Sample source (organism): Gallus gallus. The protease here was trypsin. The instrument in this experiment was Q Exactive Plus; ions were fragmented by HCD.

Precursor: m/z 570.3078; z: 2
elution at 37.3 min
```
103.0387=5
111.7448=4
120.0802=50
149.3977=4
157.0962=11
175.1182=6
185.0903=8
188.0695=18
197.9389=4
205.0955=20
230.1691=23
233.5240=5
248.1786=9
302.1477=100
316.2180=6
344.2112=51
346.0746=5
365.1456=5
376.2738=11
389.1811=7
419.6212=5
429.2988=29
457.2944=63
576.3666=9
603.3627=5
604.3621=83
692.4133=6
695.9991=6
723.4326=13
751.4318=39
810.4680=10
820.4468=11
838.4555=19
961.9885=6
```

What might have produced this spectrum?
(tmt)-NIFFSPW
Assignment confidence: near certain, 99%
Other contenders: none in contention

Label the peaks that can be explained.
302.1477 y2
604.3621 b3
457.2944 b2
344.2112 b1
120.0802 immonium F
751.4318 b4
429.2988 a2
230.1691 whole tag
205.0955 y1
838.4555 b5
723.4326 a4
820.4468 b5-18
157.0962 int(SP-28)
810.4680 a5
576.3666 a3
185.0903 int(SP)
389.1811 y3
316.2180 a1

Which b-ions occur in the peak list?
b1, b2, b3, b4 and b5.

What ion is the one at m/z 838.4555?
The peak at m/z 838.4555 is b5: the first 5 residues (NIFFS), charge 1+.